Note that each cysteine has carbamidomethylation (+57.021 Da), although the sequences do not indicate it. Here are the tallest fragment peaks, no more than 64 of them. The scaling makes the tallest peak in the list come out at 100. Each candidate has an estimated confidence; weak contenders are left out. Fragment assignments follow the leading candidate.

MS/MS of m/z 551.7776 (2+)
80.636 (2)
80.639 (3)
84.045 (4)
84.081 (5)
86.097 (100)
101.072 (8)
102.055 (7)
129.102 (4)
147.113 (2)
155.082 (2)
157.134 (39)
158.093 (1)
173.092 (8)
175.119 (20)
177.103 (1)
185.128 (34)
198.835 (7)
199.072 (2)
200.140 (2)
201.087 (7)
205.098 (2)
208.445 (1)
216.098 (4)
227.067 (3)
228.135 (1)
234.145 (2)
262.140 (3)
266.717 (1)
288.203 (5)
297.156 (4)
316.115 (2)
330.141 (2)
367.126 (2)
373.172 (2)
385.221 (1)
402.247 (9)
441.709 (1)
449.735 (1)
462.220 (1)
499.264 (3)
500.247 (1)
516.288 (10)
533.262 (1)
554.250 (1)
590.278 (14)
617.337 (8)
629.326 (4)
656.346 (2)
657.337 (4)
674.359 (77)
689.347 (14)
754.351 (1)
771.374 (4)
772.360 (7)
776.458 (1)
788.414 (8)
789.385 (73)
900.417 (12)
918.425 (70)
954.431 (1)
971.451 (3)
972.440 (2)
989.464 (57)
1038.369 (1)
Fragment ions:
Imm-L/I	86.097
y6	674.359
y7	789.385
y8	918.425
y9	989.464
a2	157.134
b2	185.128
y1	175.119
y8-H2O	900.417
y4	516.288
y3	402.247
y5	617.337
internal-AE-CO	173.092
internal-AE	201.087
Imm-E	102.055
y7-NH3	772.360
y2	288.203
y6-NH3	657.337
internal-TN	216.098
Imm-E-H2O	84.045
y7-H2O	771.374
y4-NH3	499.264
y9-H2O	971.451
y9-NH3	972.440
internal-TNN	330.141
y6-H2O	656.346
internal-NI-CO	200.140
internal-AED	316.115
y1-NH3	158.093
y3-NH3	385.221
internal-NI	228.135
Match: IAEDGTNNIR (prob. 99%)
Mods: none | Formula: C44H75N15O18 | Precursor error: -0.7 ppm | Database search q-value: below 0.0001 | Source protein: Small ribosomal subunit protein uS8 (rpsH, A0A0B7GXN3) | Neutral mass: 1101.541 Da
Apparently also in the isolation window: VSQVVGAAEDK [z=2] - y1 147.113, y2 262.140, y4 462.220, y6 590.278, y7 689.347, y8 788.414

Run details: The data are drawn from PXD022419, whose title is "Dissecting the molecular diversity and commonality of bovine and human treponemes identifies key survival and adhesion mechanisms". Sample conditions: organism: Treponema phagedenis; material: cell pellet. The peptides result from digestion with trypsin. The instrument in this experiment was Q Exactive.